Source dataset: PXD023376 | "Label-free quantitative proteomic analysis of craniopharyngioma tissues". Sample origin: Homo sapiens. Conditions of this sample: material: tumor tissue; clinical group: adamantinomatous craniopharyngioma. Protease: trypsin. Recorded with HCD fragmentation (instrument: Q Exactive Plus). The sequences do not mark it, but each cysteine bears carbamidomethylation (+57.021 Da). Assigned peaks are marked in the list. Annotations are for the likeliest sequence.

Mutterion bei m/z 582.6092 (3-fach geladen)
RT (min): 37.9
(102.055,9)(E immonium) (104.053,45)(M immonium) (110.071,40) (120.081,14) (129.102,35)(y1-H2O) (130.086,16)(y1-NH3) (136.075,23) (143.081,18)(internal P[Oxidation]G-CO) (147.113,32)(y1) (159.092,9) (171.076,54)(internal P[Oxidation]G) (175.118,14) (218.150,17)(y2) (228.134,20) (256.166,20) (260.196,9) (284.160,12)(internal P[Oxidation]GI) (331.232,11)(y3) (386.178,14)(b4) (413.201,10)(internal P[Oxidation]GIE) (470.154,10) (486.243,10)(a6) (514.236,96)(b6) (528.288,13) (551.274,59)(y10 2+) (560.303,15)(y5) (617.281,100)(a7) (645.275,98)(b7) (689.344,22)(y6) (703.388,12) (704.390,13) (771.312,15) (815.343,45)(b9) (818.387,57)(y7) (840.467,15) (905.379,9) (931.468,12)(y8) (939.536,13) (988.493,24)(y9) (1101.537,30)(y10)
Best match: RGGDAGMP[Oxidation]GIEENDLAK
Probability: 99%
Calculated monoisotopic mass: 1744.8050 Da; Bond coverage: 11 of 16; Protein: Protein GOLM2 (GOLM2, Q6P4E1); Species: Homo sapiens; Measured neutral mass: 1744.806 Da; Order taken from the database: R1-D4, A5-G6, N13-D14